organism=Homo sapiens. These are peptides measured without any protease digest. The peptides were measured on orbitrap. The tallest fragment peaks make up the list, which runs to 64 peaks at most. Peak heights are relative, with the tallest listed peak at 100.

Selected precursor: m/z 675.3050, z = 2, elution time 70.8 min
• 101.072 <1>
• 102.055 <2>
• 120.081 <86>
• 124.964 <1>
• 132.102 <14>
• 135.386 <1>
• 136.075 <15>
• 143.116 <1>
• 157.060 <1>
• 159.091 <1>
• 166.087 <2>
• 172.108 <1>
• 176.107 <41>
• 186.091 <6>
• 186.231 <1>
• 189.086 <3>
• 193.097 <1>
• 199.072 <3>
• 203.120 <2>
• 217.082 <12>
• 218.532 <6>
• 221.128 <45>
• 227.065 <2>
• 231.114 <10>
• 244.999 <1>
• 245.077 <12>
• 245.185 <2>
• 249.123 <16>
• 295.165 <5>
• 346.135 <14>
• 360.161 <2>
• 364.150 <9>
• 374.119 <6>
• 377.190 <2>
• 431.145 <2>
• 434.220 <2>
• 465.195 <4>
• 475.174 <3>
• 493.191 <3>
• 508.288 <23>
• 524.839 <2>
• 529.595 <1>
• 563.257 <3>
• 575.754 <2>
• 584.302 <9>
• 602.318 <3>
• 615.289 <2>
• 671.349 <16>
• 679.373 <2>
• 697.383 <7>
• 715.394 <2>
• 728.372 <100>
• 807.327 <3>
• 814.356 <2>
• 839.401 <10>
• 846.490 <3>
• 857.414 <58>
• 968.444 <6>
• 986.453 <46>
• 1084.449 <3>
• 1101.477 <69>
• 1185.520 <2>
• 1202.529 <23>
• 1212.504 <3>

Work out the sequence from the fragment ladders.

With m/z 675.3050 and charge 2+, the precursor has a neutral mass of 1348.595 Da.

y ladder (C-terminus first), start = water + proton (19.018):
y1 132.102: +113.084 = L/I
y2 295.165: +163.063 = Y
y4 508.288: +213.123 = a gap, perhaps G + R, or N + V
y5 671.349: +163.061 = Y
y6 728.372: +57.023 = G
y7 857.414: +129.042 = E
y8 986.453: +129.039 = E
y9 1101.477: +115.024 = D
y10 1202.529: +101.052 = T
MH+ exceeds the last y ion by 147.07, corresponding to F

Here is the b series, read from the N-terminus and starting from a proton (1.007):
b2 249.123: +248.116 = a gap, perhaps F + T
b3 364.150: +115.027 = D
b4 493.191: +129.041 = E

That gives FTDEEGY{213.123}YL; these steps do not settle the rest. Mass does not tell L from I, so L stands for either.

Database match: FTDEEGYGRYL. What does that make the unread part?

Gap 213.123 -> GR (213.123)
The peptide's calculated mass is 1348.594 Da.

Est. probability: 99%
Annotated peaks: 132.102 is y_1 +L, 295.165 is y_2 +Y, 508.288 is y_4 +GR, 671.349 is y_5 +Y, 728.372 is y_6 +G, 857.414 is y_7 +E, 986.453 is y_8 +E, 1101.477 is y_9 +D, 1202.529 is y_10 +T, 249.123 is b_2 +FT, 364.150 is b_3 +D, 493.191 is b_4 +E, 839.401 is y_7-H2O, 968.444 is y_8-H2O, 1084.449 is y_9-NH3, 231.114 is b_2-H2O, 346.135 is b_3-H2O, 221.128 is a_2, 465.195 is a_4, 189.086 is internal TD-CO, 199.072 is internal TD-H2O, 217.082 is internal TD, 227.065 is internal DE-H2O, 245.077 is internal DE, 374.119 is internal DEE, 377.190 is internal YGR, 102.055 is imm(E), 120.081 is imm(F), 136.075 is imm(Y)